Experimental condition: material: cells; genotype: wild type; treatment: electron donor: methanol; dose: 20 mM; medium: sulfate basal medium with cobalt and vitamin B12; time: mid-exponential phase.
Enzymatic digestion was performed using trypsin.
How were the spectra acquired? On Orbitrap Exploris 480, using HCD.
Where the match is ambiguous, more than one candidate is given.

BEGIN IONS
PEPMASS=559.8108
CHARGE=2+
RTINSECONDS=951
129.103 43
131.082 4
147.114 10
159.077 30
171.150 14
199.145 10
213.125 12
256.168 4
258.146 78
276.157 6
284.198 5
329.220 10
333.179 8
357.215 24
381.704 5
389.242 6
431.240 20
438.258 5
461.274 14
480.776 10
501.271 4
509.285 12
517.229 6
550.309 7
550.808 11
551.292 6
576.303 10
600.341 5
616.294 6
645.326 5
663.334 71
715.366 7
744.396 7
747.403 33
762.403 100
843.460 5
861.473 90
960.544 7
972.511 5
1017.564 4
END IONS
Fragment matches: 147.114 y1 | 333.179 y3 | 461.274 y4 | 576.303 y5 | 663.334 y6 | 762.403 y7 | 381.704 y7^2 | 861.473 y8 | 431.240 y8^2 | 960.544 y9 | 480.776 y9^2 | 1017.564 y10 | 509.285 y10^2 | 159.077 b2 | 258.146 b3 | 357.215 b4 | 972.511 b10 | 129.103 y1-H2O | 645.326 y6-H2O | 744.396 y7-H2O | 843.460 y8-H2O | 131.082 a2 | 329.220 a4 | 550.808 p-H2O^2 | 551.292 p-NH3^2 | 171.150 VV-CO internal | 199.145 VV internal | 256.168 GVV internal
Interpretation: TGVVVSDKADK
Match probability: 0.99
PTMs: none | Explained intensity: 86% | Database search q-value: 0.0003 | Observed mass: 1117.607 Da | Cleavage: one end was not made by the enzyme